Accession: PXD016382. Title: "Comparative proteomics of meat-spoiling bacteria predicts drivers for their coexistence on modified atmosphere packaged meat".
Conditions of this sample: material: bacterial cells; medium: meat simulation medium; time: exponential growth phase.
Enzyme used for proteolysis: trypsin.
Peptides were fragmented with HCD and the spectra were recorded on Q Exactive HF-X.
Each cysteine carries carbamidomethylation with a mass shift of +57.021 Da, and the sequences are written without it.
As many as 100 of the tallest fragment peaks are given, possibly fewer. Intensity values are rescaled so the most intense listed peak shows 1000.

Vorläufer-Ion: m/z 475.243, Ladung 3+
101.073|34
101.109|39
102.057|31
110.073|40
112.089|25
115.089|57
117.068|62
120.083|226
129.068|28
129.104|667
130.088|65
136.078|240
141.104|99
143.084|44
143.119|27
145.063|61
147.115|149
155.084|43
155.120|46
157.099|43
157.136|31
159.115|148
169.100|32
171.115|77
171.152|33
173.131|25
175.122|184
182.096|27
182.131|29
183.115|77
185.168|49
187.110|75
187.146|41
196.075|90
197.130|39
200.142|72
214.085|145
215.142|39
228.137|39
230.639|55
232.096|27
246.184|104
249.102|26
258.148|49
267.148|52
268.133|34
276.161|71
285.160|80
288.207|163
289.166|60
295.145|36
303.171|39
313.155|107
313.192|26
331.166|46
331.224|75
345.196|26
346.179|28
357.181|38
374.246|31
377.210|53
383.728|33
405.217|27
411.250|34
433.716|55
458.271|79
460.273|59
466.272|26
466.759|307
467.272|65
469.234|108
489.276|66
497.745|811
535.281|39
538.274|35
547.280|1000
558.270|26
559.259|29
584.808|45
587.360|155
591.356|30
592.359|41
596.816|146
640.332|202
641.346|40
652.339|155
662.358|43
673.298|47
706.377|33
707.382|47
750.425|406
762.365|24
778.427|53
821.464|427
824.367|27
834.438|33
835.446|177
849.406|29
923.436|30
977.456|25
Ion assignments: 175.122: y1 +R, 331.224: y2 +R, 460.273: y3 +E, 230.639: y3^2+, 433.716: y7^2+, 469.234: y8^2+ +A, 497.745: y9^2+ +G, 547.280: y10^2+ +V, 596.816: y11^2+ +V, 640.332: y12^2+ +S, 145.063: b2 +GS, 232.096: b3 +S, 331.166: b4 +V, 558.270: y4-NH3, 762.365: y6-NH3, 977.456: y9-NH3, 538.274: y10-H2O^2+, 214.085: b3-H2O, 313.155: b4-H2O, 117.068: a2, 303.171: a4, 228.137: internal VGA, 102.057: imm. E, 112.089: imm. R-NH3, 120.083: imm. F
Best candidate: GSSVVGASGFDERR
Confidence: near certain
Other candidates: none found
Mods: none; Explained intensity: 38%; Cleavages seen: 9 of 13; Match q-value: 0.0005
Apparently also in the isolation window: KAYLGEIR (2+), giving 200.142: b2, 288.207: y2, 587.360: y5, 662.358: b6, 750.425: y6, 821.464: y7